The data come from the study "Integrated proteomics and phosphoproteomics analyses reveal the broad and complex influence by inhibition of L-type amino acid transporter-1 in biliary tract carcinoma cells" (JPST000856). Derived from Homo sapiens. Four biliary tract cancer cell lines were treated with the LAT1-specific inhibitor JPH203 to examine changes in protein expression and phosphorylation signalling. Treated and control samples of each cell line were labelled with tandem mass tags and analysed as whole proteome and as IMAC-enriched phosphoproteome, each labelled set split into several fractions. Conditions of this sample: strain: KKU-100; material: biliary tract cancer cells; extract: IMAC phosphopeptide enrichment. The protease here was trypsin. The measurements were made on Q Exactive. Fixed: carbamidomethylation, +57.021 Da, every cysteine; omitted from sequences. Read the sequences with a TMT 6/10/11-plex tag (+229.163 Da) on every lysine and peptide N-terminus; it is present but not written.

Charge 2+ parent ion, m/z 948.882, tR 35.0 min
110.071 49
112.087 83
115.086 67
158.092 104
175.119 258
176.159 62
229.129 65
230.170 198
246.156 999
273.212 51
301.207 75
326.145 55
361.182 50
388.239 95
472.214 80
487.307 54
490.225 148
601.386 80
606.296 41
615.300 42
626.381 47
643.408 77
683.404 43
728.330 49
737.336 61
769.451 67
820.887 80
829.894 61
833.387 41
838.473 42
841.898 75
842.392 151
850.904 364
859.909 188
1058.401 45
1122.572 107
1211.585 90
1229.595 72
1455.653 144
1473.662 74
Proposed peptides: {"ASVRGS(+79.97)S(+79.97)EEDEDAR": "99%"}
Chemical formula: C65[13C]4H116N21[15N]O36P2 | Calculated mass: 1895.7502 Da | Share of listed intensity explained: 55% | Cleavages seen: 8 of 13 | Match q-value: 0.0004 | Precursor neutral mass: 1895.749 Da | Residues the ladder does not order: G5-D10
Fragment matches: y2 = 246.156, y1 = 175.119, cleaved tag = 230.170, y4 = 490.225, y1-NH3 = 158.092, b2 = 388.239, imm. R-NH3 = 112.087, y4-H2O = 472.214, b4 = 643.408, b1 = 301.207, b6-H3PO4 = 769.451, y2-NH3 = 229.129, b3 = 487.307, a1 = 273.212, y3 = 361.182, b4-NH3 = 626.381, b5-NH3 = 683.404